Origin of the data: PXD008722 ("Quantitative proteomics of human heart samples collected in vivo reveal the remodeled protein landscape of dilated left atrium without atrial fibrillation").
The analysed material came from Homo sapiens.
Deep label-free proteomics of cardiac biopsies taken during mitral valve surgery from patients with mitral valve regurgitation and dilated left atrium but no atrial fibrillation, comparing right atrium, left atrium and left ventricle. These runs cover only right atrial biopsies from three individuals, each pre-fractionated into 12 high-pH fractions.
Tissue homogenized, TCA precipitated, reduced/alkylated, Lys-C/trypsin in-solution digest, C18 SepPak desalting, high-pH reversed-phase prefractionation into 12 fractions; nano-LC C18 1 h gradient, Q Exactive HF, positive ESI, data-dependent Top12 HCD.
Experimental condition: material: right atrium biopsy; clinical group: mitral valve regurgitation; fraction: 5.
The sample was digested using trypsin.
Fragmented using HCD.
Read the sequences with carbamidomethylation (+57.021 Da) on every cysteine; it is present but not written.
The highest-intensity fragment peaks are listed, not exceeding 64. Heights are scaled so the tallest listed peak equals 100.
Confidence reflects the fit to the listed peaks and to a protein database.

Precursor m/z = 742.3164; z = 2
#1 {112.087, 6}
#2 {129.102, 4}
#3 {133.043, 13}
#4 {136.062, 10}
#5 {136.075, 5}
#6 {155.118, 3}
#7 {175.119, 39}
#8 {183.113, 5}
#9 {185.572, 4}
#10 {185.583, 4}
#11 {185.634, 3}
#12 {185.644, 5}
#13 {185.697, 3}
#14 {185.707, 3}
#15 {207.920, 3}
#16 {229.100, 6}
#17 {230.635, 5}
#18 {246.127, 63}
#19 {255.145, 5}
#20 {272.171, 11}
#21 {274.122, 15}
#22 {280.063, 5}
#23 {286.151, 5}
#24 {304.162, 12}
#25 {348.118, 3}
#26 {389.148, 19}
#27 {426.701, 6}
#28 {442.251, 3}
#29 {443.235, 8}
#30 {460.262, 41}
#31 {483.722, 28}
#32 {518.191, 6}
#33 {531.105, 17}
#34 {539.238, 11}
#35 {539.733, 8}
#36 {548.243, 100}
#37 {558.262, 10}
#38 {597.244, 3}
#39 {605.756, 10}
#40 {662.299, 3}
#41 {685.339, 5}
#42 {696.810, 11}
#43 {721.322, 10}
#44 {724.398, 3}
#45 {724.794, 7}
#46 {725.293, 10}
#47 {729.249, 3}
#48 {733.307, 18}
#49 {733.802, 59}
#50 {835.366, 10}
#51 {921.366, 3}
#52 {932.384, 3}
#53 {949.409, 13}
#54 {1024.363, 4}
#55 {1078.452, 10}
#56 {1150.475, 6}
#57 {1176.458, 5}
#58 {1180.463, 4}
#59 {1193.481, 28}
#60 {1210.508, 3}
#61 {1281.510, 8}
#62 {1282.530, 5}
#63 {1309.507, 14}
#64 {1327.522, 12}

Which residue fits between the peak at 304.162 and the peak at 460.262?
They sit 156.100 apart, and that matches arginine (R) (residue mass 156.101).

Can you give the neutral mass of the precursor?
M = (m/z − 1.00728) × 2 = 1482.618 Da.

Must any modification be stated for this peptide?
Nope.

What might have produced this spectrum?
CLDENNYDRER (confidence 99%)

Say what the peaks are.
| m/z | ion |
|---|---|
| 175.12 | y1 |
| 304.16 | y2 |
| 460.26 | y3 |
| 426.70 | y6^2 |
| 483.72 | y7^2 |
| 548.24 | y8^2 |
| 1210.51 | y9 |
| 605.76 | y9^2 |
| 662.30 | y10^2 |
| 274.12 | b2 |
| 389.15 | b3 |
| 518.19 | b4 |
| 1024.36 | b8 |
| 1180.46 | b9 |
| 1309.51 | b10 |
| 286.15 | y2-18 |
| 442.25 | y3-18 |
| 443.24 | y3-17 |
| 558.26 | y4-17 |
| 721.32 | y5-17 |
| 835.37 | y6-17 |
| 949.41 | y7-17 |
| 1078.45 | y8-17 |
| 539.24 | y8-18^2 |
| 539.73 | y8-17^2 |
| 1193.48 | y9-17 |
| 597.24 | y9-17^2 |
| 729.25 | b6-17 |
| 133.04 | a1 |
| 246.13 | a2 |
| 1281.51 | a10 |
| 733.31 | prec-18^2 |
| 733.80 | prec-17^2 |
| 112.09 | R-17 immonium |
| 136.08 | Y immonium |